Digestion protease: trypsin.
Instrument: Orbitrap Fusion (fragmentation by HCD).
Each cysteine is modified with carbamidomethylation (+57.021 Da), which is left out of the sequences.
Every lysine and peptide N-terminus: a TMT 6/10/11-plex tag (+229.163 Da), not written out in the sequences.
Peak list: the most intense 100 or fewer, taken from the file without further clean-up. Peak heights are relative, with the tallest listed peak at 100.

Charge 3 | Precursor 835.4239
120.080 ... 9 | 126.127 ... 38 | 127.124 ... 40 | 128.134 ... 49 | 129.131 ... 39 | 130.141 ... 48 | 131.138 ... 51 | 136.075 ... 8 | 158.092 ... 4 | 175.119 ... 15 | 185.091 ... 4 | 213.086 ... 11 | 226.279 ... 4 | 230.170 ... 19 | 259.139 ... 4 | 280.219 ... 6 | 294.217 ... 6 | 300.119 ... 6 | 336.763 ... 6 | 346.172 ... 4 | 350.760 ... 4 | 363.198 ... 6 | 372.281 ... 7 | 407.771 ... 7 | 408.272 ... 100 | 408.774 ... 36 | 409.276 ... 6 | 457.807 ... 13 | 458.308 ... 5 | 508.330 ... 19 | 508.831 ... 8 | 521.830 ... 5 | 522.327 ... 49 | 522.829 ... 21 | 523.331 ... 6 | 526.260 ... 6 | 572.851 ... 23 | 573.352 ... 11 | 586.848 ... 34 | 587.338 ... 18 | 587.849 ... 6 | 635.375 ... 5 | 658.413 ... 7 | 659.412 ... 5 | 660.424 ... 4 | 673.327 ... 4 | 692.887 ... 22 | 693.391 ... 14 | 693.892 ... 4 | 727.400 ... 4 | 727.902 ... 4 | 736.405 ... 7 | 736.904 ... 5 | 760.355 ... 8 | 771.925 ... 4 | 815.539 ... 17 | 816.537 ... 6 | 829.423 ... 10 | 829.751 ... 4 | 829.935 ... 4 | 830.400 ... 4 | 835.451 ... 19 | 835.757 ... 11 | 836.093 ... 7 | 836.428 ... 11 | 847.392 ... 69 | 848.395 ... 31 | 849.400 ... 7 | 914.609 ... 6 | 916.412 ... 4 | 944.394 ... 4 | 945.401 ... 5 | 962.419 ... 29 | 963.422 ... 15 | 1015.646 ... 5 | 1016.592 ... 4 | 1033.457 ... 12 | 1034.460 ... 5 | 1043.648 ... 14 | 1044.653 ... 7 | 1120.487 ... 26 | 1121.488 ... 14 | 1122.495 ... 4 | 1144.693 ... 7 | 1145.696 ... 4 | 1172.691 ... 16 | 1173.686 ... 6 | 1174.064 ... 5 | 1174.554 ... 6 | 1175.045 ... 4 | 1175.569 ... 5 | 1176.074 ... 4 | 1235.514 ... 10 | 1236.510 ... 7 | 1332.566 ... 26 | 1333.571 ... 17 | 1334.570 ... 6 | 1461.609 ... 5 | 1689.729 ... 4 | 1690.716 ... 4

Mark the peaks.
408.272 b3^2 | 847.392 y7 | 131.138 tag reporter | 128.134 tag reporter | 522.327 b5^2 | 130.141 tag reporter | 127.124 tag reporter | 129.131 tag reporter | 126.127 tag reporter | 408.774 b3^2 isotope | 586.848 b6^2 | 848.395 y7 isotope | 962.419 y8 | 1332.566 y12 | 1120.487 y10 | 692.887 b8^2 | 522.829 b5^2 isotope | 230.170 cleaved tag | 815.539 b3 | 1333.571 y12 isotope | 1172.691 b6 | 963.422 y8 isotope | 175.119 y1 | 1043.648 b5 | 1121.488 y10 isotope | 693.391 b8^2 isotope | 457.807 b4^2 | 1033.457 y9 | 213.086 int. PD | 1235.514 y11 | 120.080 imm. F | 136.075 imm. Y | 760.355 y6 | 1236.510 y11 isotope | 1144.693 a6 | 736.405 b9^2 | 849.400 y7 2nd isotope | 1044.653 b5 isotope | 1334.570 y12 2nd isotope | 300.119 int. PDS | 1173.686 b6 isotope | 816.537 b3 isotope | 914.609 b4 | 363.198 y3 | 526.260 y4 | 523.331 b5^2 2nd isotope | 294.217 b1^2 | 409.276 b3^2 2nd isotope | 635.375 b7^2 | 945.401 y8-NH3 | 1034.460 y9 isotope | 458.308 b4^2 isotope | 736.904 b9^2 isotope | 1015.646 a5 | 1461.609 y13 | 1689.729 y15 | 727.400 b9-H2O^2 | 693.892 b8^2 2nd isotope | 185.091 int. PD-CO | 673.327 y5 | 259.139 y2-NH3 | 350.760 b2^2 | 158.092 y1-NH3 | 346.172 y3-NH3 | 1145.696 a6 isotope | 727.902 b9-H2O^2 isotope | 771.925 b10^2 | 1122.495 y10 2nd isotope

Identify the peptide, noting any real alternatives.
  KLDVEEPDSAN(deam)SSFYSTR - confident, 99%